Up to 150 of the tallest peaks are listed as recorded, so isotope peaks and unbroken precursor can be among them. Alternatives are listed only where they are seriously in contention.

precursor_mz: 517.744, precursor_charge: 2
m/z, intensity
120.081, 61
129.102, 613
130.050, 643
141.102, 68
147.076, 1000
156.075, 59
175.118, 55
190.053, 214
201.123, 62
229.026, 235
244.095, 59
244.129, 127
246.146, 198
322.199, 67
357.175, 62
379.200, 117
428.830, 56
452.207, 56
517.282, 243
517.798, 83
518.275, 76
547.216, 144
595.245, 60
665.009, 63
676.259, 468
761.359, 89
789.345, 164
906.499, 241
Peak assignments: 147.08 = y1; 246.15 = y2; 190.05 = b1; 547.22 = b4; 676.26 = b5; 789.35 = b6; 130.05 = y1-17; 244.13 = int(DK); 357.18 = int(NEL)
Best candidate: (ac)-M(ox)DKNELVQ (0.99)
PTMs: acetylation on the N-terminus and oxidation on M1
Formula: C42H71N11O17S
Bonds covered: 5 of 7
From protein: 14-3-3 protein zeta/delta (YWHAZ, P63104)
Location: 1-8
Order not shown by the fragments: D2-N4

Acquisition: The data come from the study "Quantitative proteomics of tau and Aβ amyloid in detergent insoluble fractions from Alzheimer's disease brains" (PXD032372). Sample species: Homo sapiens. Sample conditions: material: frontal cortex; clinical group: Alzheimer's disease. Proteolysis was carried out with Lys-N. Fragmentation by HCD; spectra measured on Orbitrap Eclipse.